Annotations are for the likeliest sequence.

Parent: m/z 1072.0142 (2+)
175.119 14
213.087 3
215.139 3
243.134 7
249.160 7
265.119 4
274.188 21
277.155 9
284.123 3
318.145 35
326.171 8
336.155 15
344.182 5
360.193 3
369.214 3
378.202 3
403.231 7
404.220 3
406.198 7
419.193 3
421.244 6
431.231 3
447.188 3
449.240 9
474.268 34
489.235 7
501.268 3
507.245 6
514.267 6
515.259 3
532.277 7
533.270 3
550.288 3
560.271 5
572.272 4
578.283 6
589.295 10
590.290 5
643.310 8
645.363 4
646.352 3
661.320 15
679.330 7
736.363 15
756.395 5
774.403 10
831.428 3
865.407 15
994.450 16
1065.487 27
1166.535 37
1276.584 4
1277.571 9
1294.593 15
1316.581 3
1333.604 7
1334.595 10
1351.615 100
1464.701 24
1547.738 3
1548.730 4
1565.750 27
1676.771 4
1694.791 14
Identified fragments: 1351.62 = y12, 1166.54 = y10, 318.15 = b3-H2O, 474.27 = y4, 1565.75 = y14, 1065.49 = y9, 1464.70 = y13, 274.19 = y2, 994.45 = y8, 336.16 = b3, 736.36 = y6, 865.41 = y7, 661.32 = b6-H2O, 1294.59 = y11, 1694.79 = y15, 175.12 = y1, 1334.60 = y12-NH3, 589.30 = y5, 774.40 = b7-H2O, 449.24 = b4, 277.16 = int(YL), 1277.57 = y11-NH3, 326.17 = int(LET-H2O), 1333.60 = y12-H2O, 249.16 = int(YL-CO), 406.20 = int(YLE), 403.23 = y3, 679.33 = b6, 243.13 = int(LE), 421.24 = a4, 507.25 = int(TYLE), 578.28 = b5, 344.18 = int(LET), 560.27 = b5-H2O, 1676.77 = y15-H2O, 265.12 = int(TY), 1276.58 = y11-H2O, 1548.73 = y14-NH3, 572.27 = y5-NH3, 378.20 = int(TYL), 550.29 = a5, 215.14 = int(TL), 831.43 = b8-H2O, 431.23 = b4-H2O, 360.19 = int(TYL-H2O), 1547.74 = y14-H2O
Sequences that fit:
1) ATYLETLGQTAEEFDAEVR (99%)
Modified residues: none; Molecular formula: C93H143N23O35; Calculated mass: 2142.0117 Da; Mass error: +1.0 ppm; Intensity explained: 89%; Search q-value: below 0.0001; Observed mass: 2142.014 Da

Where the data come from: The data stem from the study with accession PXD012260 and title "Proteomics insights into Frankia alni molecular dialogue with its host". The material is from Frankia alni ACN14a. Sample details: strain: ACN14a. Proteolysis: trypsin. Mass spectrometer used: Q Exactive.